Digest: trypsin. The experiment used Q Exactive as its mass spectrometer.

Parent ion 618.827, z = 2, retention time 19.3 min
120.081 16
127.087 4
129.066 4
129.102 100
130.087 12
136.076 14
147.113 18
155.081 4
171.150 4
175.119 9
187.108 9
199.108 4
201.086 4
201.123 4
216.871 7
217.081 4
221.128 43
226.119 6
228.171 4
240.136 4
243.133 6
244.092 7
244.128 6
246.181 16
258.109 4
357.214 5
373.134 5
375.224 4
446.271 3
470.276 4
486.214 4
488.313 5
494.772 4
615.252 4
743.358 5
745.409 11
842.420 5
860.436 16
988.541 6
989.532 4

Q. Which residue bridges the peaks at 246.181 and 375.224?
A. gap=129.043; residue=glutamate (E); residue mass=129.043

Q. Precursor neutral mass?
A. 1235.639 Da, from (m/z − 1.00728) × 2.

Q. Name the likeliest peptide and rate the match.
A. TFKDGAELEVK
Probability correct: 0.99
Close rivals: none in contention

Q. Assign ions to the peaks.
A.
147.113  y(1)
246.181  y(2)
375.224  y(3)
488.313  y(4)
745.409  y(7)
860.436  y(8)
988.541  y(9)
494.772  y(9)++
129.102  y(1)-H2O
130.087  y(1)-NH3
228.171  y(2)-H2O
357.214  y(3)-H2O
842.420  y(8)-H2O
221.128  a(2)
129.066  internal GA
201.086  internal AE
243.133  internal EL
244.092  internal DGA
244.128  internal KD
258.109  internal GAE
373.134  internal DGAE
120.081  immonium F

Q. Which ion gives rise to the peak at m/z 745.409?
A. m/z 745.409 corresponds to y(7), i.e. the last 7 residues (GAELEVK), charge 1+.

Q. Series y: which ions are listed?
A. y1, y2, y3, y4, y7, y8 and y9.

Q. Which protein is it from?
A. Bet v1-like protein (AA0117_g4535, A0A177DF78, Alternaria alternata), residues 59 to 69.

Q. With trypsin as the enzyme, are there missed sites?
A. Missed cleavage count: 1; located after K3.